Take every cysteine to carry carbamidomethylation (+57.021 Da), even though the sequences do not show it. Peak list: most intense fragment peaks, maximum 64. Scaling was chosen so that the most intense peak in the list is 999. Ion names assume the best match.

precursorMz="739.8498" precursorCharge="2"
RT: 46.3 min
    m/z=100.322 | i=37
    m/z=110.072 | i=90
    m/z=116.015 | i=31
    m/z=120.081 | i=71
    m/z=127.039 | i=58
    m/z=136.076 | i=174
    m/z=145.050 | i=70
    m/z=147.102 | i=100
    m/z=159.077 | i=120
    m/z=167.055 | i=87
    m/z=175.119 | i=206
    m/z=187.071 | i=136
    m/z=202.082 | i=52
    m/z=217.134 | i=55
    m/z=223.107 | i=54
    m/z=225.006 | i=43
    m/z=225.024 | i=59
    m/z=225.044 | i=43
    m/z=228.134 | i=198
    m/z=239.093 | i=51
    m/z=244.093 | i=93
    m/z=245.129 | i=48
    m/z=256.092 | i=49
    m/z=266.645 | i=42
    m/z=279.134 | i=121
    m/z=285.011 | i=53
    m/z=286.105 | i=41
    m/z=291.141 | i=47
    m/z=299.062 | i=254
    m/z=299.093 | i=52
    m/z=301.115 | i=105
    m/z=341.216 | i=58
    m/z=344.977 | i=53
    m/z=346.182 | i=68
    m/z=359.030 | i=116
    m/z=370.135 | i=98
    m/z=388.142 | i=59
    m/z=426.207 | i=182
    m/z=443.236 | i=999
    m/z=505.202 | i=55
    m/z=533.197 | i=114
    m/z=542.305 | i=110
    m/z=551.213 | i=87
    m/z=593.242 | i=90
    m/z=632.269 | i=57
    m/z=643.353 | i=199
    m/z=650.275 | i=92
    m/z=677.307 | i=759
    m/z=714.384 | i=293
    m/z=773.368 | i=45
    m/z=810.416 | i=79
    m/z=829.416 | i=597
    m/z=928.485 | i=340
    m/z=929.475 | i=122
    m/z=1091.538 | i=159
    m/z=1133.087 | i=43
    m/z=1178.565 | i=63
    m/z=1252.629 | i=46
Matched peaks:
y1	175.119
y3	346.182
y4	443.236
y5	542.305
y6	643.353
y7	714.384
y8	829.416
y9	928.485
y10	1091.538
y11	1178.565
b2	187.071
b3	244.093
b4	301.115
b5	388.142
b6	551.213
b7	650.275
y4-NH3	426.207
b5-H2O	370.135
b6-H2O	533.197
b7-H2O	632.269
a2	159.077
internal-GGS	202.082
immonium Y	136.076
Likeliest peptide: DAGGSYVDATVPGNR
Match confidence: 0.99
Other possibilities: none
Mods: none | Formula: C61H95N19O24 | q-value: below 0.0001 | Precursor neutral mass: 1477.685 Da | Residues the ladder does not order: D1-A2, G13-N14

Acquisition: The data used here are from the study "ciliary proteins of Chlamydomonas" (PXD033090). Species: Chlamydomonas reinhardtii. The sample: strain: 21gr (CC-1690, mt+); genotype: wild type; material: cilia. The proteins underwent trypsin digestion. MS instrument: Q Exactive HF | fragmentation: HCD.